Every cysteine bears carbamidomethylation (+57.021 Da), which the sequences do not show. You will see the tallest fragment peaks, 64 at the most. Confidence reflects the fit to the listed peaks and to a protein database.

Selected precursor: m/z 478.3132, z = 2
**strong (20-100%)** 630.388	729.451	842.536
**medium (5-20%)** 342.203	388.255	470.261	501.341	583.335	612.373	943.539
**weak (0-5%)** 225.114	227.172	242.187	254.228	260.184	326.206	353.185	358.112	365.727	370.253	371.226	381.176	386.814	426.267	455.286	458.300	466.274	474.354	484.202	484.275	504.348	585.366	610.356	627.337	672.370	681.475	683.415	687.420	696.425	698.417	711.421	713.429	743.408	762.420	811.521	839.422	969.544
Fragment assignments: 388.255 (y3 +QLK), 501.341 (y4 +L), 630.388 (y5 +E), 729.451 (y6 +V), 842.536 (y7 +L), 227.172 (b2 +LL), 455.286 (b4 +VE), 696.425 (b6 +LQ), 242.187 (y2-H2O), 371.226 (y3-NH3), 612.373 (y5-H2O), 342.203 (internal-LVE), 470.261 (internal-VELQ), 484.275 (internal-ELQL)
Putative IDs:
1. LLVELQLK, 99%
PTMs: none; Formula: C45H82N10O12; Calculated mass: 954.6114 Da; Precursor error: +0.5 ppm; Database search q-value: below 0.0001; Residues whose order the peaks leave open: L7-K8

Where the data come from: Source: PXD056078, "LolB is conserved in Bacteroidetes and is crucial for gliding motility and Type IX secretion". Organism: Flavobacterium johnsoniae. The protein sample was treated with trypsin for digestion. Instrument of acquisition: timsTOF Pro.